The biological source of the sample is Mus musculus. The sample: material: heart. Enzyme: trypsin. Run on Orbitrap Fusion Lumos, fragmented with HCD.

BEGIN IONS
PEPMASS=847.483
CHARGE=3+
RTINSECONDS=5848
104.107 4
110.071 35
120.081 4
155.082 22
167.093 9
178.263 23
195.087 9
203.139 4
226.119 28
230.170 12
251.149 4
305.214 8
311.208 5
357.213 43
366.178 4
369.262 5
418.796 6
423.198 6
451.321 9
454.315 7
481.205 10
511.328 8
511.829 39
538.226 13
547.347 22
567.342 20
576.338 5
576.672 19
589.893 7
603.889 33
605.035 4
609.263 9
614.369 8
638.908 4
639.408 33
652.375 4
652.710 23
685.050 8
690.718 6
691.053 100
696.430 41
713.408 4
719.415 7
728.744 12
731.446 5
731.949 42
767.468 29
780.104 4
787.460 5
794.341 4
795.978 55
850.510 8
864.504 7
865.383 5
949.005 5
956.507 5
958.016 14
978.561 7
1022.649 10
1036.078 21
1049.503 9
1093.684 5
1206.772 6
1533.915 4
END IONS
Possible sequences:
1. [+304.2071]-K[+304.2071]VADALANAAGHLDDLPGAL, 99%
PTMs: a TMTpro tag on the N-terminus and a TMTpro tag on K1
Elemental formula: C100[13C]14H188N26[15N]4O34
Theoretical neutral mass: 2539.4255 Da
Share of listed intensity explained: 60%
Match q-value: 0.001
Precursor neutral mass: 2539.427 Da
Specificity: one end was not made by the enzyme
Residues whose order the peaks leave open: L13-D14, P17-G18, A19-L20
Assignments:
  110.071 imm. H
  155.082 internal PG
  167.093 internal GH-CO
  195.087 internal GH
  203.139 y2
  226.119 internal PGA
  251.149 internal HL
  305.214 intact tag
  357.213 y4
  366.178 internal HLD
  369.262 b1 2+
  418.796 b2 2+
  423.198 internal GHLD
  454.315 b3 2+
  481.205 internal HLDD
  511.829 b4 2+
  547.347 b5 2+
  603.889 b6 2+
  639.408 b7 2+
  696.430 b8 2+
  731.949 b9 2+
  767.468 b10 2+
  787.460 b11-NH3 2+
  795.978 b11 2+
  864.504 b12 2+
  978.561 b14 2+
  1022.649 b4
  1036.078 b15 2+
  1093.684 b5
  1206.772 b6
  1533.915 b10